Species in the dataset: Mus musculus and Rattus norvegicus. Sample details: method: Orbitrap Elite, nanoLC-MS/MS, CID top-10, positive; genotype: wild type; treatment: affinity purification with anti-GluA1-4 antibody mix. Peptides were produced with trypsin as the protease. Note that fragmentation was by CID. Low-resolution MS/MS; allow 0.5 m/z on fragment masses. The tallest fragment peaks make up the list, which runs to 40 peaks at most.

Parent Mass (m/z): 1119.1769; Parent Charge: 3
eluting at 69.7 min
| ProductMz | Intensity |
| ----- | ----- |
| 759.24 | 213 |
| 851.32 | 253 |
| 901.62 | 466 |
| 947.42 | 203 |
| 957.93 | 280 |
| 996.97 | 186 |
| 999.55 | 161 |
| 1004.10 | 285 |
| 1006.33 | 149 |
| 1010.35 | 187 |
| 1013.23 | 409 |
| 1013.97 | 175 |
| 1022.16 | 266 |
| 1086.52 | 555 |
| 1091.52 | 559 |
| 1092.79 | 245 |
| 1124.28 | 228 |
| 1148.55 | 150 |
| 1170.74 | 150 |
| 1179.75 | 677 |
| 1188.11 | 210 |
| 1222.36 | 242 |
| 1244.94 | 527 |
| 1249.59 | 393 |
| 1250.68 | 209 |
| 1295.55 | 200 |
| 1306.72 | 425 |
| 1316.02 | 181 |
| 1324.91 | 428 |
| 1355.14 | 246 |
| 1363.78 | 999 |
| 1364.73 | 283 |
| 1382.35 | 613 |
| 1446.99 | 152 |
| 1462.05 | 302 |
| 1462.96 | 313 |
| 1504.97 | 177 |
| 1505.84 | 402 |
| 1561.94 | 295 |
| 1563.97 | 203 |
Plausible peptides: no reliable match
Precursor neutral mass: 3354.509 Da